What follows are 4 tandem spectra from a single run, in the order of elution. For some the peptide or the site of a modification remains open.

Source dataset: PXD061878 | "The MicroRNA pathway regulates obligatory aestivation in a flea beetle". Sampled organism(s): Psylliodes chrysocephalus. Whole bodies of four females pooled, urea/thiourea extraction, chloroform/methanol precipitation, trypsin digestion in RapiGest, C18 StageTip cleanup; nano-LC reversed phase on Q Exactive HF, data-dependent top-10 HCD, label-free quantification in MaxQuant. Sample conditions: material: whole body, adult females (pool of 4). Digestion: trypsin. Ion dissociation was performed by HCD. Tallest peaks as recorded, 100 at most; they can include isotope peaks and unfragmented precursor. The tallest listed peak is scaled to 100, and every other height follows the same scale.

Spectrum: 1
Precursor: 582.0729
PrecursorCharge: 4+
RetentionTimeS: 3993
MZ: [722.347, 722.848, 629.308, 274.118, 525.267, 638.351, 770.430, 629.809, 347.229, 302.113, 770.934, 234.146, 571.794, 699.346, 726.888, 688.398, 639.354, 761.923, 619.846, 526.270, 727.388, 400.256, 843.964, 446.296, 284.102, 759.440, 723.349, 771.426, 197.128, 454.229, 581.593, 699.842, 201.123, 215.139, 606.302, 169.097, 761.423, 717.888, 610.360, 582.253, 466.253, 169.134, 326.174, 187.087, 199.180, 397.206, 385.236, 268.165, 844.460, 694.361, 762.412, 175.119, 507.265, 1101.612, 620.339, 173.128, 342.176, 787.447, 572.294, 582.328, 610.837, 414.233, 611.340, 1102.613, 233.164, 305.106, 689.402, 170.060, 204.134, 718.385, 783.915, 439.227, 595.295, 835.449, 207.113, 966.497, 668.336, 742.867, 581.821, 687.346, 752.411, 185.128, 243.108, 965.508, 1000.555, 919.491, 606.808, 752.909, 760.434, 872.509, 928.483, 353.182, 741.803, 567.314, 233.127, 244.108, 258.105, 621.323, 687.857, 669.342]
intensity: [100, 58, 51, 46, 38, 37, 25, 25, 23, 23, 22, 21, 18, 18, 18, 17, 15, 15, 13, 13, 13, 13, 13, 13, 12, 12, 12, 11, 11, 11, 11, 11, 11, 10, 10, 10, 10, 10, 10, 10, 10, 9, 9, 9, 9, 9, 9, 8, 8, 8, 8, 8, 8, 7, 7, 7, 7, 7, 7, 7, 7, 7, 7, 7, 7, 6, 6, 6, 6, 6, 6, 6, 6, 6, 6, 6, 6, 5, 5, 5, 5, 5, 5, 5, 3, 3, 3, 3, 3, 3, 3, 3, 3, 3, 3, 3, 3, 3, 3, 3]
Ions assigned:
ion	m/z
b2+	169.10
y4-NH3++	215.14
y2+	234.15
b3+	268.17
internal PVE	326.17
internal NQV	342.18
y3+	347.23
b4+	397.21
internal TQIA	414.23
internal STIH	439.23
y4+	446.30
internal PVEQ	454.23
b5-H2O+	507.27
b5+	525.27
b5+ isotope	526.27
internal PVEQI	567.31
parent++++	581.82
a6+	610.36
y11-H2O++	610.84
y11-H2O++ isotope	611.34
y11++	619.85
b6-H2O+	620.34
b6-NH3+	621.32
b6+	638.35
b6+ isotope	639.35
y6+	688.40
y6+ isotope	689.40
b13++	726.89
b13++ isotope	727.39
y7+	759.44
y14-H2O++	761.42
y14-NH3++	761.92
y14++	770.43
y14++ isotope	770.93
y15-NH3++	835.45
y15++	843.96
y15++ isotope	844.46
y8+	872.51
y10+	1101.61
y10+ isotope	1102.61
Ranking: {"APVEQIFSTIHTQIANQVLSK via the M+1 peak": "99%"}
Intensity explained: 41%
Measured neutral mass: 2324.262 Da (M+1 peak)

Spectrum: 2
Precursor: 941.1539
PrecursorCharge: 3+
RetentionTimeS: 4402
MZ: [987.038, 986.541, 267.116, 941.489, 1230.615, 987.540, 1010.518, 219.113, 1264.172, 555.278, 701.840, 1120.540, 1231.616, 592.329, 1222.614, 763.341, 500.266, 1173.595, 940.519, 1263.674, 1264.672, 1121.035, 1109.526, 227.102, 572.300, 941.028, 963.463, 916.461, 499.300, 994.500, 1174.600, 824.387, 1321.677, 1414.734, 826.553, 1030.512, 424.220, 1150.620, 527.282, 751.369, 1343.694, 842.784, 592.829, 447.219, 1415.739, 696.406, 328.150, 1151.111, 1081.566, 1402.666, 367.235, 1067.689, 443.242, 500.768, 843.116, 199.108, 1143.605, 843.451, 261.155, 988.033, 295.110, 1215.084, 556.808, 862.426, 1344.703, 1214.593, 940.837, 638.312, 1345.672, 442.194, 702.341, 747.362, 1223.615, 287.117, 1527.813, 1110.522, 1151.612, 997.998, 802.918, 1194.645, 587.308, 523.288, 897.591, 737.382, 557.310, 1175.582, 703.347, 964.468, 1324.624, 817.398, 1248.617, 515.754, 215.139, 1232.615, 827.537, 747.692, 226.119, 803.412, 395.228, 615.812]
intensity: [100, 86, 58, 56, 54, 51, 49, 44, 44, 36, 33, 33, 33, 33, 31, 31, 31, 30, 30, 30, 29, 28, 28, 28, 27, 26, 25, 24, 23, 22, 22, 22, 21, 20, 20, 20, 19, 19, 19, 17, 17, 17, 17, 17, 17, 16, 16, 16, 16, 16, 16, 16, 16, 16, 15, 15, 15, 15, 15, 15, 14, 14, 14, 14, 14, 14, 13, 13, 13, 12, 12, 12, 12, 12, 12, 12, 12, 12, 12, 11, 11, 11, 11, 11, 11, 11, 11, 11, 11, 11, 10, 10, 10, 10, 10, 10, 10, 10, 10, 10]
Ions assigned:
ion	m/z
a2+	267.12
b2+	295.11
internal PET	328.15
internal PETN	442.19
y4+	447.22
internal PETNL	555.28
y11++	587.31
y12++	615.81
b11-H2O++	638.31
y7+	763.34
y24+++	842.78
y24+++ isotope	843.12
y24+++ 2nd isotope	843.45
y9+	963.46
y9+ isotope	964.47
y19++	986.54
y19++ isotope	987.04
y19++ 2nd isotope	987.54
y22++	1150.62
y11+	1173.60
y11+ isotope	1174.60
y12+	1230.62
y12+ isotope	1231.62
y12+ 2nd isotope	1232.62
y24++	1263.67
y24++ isotope	1264.17
y24++ 2nd isotope	1264.67
y13+	1343.69
y13+ isotope	1344.70
y14+	1414.73
y14+ isotope	1415.74
y15+	1527.81
Ranking: {"YMPETNLPPLHIAIGPITVGC(cam)VNADK via the M+1 peak": "90%"}
Intensity explained: 42%
Measured neutral mass: 2820.440 Da (M+1 peak)

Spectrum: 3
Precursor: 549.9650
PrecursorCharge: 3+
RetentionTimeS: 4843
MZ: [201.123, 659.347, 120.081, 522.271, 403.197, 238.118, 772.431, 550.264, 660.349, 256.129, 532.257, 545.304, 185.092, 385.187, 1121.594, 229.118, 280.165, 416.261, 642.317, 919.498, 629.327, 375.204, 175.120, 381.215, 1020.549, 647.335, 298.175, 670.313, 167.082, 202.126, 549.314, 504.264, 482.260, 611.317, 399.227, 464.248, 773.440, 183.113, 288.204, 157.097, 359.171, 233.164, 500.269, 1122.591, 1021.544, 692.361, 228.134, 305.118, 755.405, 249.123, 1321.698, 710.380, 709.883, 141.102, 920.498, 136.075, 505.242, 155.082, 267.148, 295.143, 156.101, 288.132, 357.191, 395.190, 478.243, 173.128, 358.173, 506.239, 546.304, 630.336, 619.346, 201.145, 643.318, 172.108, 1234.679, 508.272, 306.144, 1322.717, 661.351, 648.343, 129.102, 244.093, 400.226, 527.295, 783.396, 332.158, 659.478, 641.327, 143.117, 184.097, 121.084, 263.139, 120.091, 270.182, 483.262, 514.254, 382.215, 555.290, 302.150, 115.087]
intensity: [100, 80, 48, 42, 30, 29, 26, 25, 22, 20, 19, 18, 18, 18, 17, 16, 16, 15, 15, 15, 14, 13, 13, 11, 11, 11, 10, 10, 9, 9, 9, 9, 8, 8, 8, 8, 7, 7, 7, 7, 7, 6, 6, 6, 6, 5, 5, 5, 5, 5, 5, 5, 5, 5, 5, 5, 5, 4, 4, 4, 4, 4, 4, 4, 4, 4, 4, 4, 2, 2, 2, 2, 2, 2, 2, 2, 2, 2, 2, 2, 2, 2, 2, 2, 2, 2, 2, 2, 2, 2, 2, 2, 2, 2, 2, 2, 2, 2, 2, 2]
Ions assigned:
ion	m/z
Imm-F	120.08
Imm-F isotope	121.08
internal PS-CO	157.10
internal PS-H2O	167.08
y1+	175.12
internal PS	185.09
a2+	201.12
a2+ isotope	202.13
internal IN	228.13
b2+	229.12
internal NE	244.09
internal TF	249.12
y2+	288.20
a3+	298.18
internal FIN	375.20
b4-H2O+	395.19
y3+	416.26
internal PSITT	500.27
b5-H2O+	508.27
y4-H2O+	527.30
y4+	545.30
y4+ isotope	546.30
y5-NH3+	642.32
y5-NH3+ isotope	643.32
internal PSITTF	647.34
internal PSITTF isotope	648.34
y5+	659.35
y5+ isotope	660.35
y5+ 2nd isotope	661.35
y12++	709.88
y12++ isotope	710.38
y6-NH3+	755.41
y6+	772.43
y6+ isotope	773.44
y7+	919.50
y7+ isotope	920.50
y8+	1020.55
y8+ isotope	1021.54
y9+	1121.59
y9+ isotope	1122.59
y10+	1234.68
Ranking: {"DLPSITTFINEQLR via the M+1 peak": "99%"}
Intensity explained: 57%
Measured neutral mass: 1646.873 Da (M+1 peak)

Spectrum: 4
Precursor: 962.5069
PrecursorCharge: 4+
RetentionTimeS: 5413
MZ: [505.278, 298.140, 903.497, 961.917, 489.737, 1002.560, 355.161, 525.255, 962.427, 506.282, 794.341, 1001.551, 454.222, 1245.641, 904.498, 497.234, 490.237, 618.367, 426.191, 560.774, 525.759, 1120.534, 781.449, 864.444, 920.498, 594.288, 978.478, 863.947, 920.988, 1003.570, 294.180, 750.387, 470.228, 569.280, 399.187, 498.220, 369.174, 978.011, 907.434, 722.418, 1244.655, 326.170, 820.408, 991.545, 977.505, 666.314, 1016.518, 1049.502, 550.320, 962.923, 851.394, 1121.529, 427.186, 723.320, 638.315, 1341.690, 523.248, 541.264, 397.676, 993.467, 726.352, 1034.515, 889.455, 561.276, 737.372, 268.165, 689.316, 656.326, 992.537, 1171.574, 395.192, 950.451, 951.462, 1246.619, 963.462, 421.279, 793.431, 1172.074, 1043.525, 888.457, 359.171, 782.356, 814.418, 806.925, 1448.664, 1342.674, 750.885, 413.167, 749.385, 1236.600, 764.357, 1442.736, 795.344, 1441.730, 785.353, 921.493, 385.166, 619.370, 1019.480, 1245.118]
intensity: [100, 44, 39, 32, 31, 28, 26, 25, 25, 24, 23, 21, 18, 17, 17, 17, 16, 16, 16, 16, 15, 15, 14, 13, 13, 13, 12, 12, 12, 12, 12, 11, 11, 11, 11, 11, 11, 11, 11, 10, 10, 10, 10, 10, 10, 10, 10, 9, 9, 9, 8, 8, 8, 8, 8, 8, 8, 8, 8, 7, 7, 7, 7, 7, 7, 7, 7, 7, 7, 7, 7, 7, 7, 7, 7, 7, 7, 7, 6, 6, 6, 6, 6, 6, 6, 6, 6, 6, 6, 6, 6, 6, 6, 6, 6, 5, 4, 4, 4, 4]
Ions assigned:
ion	m/z
internal IPG	268.17
y2+	294.18
internal INM	359.17
y4+	505.28
y4+ isotope	506.28
y5+	618.37
y5+ isotope	619.37
b13++	750.39
b13++ isotope	750.89
b14++	806.93
b15++	863.95
b15++ isotope	864.44
b7+	888.46
b7+ isotope	889.46
y8+	903.50
y8+ isotope	904.50
b16++	920.50
b17++	977.51
b17++ isotope	978.01
b8+	1001.55
y9+	1002.56
y9+ isotope	1003.57
b18-NH3++	1034.52
b20++	1171.57
b20++ isotope	1172.07
b21-NH3++	1236.60
y11+	1244.66
b21++	1245.12
b11+	1341.69
b12+	1442.74
Ranking: {"TPLLYYHIPGWTGININMEQFLNQVGEVIPNFK via the M+1 peak": "70%", "TPLLYYHIPGWTGININMEQFLN(deam)QVGEVIPNFK": "15%", "something else": "15%"}
A deamidated peptide is hard to tell from a heavier isotope of the unmodified one.
Measured neutral mass: 3845.998 Da (M+1 peak)